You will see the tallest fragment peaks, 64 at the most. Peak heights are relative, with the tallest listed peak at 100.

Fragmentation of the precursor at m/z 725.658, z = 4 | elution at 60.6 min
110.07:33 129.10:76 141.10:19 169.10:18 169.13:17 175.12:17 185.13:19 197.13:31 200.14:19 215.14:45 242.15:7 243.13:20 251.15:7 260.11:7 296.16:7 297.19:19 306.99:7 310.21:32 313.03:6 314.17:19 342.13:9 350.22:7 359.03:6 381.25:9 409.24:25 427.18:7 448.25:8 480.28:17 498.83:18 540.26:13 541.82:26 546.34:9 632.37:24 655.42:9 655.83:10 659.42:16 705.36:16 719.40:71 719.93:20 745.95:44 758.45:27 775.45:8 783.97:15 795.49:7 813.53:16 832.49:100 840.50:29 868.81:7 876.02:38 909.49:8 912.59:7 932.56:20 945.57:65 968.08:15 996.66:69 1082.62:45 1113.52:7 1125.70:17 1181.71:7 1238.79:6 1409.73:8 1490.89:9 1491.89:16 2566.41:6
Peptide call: PAKPDEKGEMQVVPVLVHLLSAISSVR
Conf.: highly likely
Alternative assignments: none in contention
Formula: C129H219N35O38S | Theoretical neutral mass: 2898.6001 Da | Share of listed intensity explained: 55% | Bond coverage: 12 of 26 | Measured neutral mass: 2898.603 Da
Peak identities: 110.07 (Imm-H); 141.10 (a2); 169.10 (b2); 169.13 (int. VP-CO); 175.12 (y1); 185.13 (int. AI); 197.13 (int. VP); 200.14 (int. AK); 251.15 (int. HL); 260.11 (int. MQ); 297.19 (b3); 310.21 (int. PVL); 342.13 (int. PDE); 350.22 (int. LVH); 448.25 (y4); 541.82 (y10 2+); 546.34 (int. PVLVH); 632.37 (y6); 655.83 (b12 2+); 659.42 (int. PVLVHL); 705.36 (b13 2+); 719.40 (y7); 745.95 (y14 2+); 795.49 (y15 2+); 832.49 (y8); 909.49 (b17 2+); 945.57 (y9); 1082.62 (y10); 1181.71 (y11); 1409.73 (b13); 1490.89 (y14); 1491.89 (y14 M+1)

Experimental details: In terms of species, the sample is from Homo sapiens. Digestion protease: trypsin. The method of fragmentation was HCD.